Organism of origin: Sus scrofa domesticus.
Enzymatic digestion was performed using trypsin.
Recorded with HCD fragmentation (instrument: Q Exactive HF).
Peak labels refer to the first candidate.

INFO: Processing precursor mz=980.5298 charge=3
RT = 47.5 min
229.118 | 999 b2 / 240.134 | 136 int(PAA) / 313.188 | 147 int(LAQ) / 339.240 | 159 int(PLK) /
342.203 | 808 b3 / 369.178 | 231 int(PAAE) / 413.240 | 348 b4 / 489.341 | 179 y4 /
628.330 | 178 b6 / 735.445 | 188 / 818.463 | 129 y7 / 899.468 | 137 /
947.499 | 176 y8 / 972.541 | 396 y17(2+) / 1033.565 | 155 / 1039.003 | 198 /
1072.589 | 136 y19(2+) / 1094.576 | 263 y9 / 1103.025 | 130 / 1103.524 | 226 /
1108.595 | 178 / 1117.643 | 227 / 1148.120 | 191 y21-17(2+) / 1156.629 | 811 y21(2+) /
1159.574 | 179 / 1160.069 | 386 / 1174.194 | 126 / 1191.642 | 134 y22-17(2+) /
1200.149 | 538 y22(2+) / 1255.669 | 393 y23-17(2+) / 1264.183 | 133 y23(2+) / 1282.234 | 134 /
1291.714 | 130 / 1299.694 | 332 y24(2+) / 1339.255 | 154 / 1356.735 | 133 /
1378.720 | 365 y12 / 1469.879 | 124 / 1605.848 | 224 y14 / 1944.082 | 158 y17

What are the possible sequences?
DILAQSPAAEPLKNIGNLFEEAEKLTK
Certainty: secure, 99%

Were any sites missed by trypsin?
2 (after K13 and K24).

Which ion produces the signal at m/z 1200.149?
It is y22(2+) at m/z 1200.149: the last 22 residues (SPAAEPLKNIGNLFEEAEKLTK), charge 2+.

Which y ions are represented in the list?
y4, y7, y8, y9, y12, y14, y17, y19, y21, y22, y23 and y24.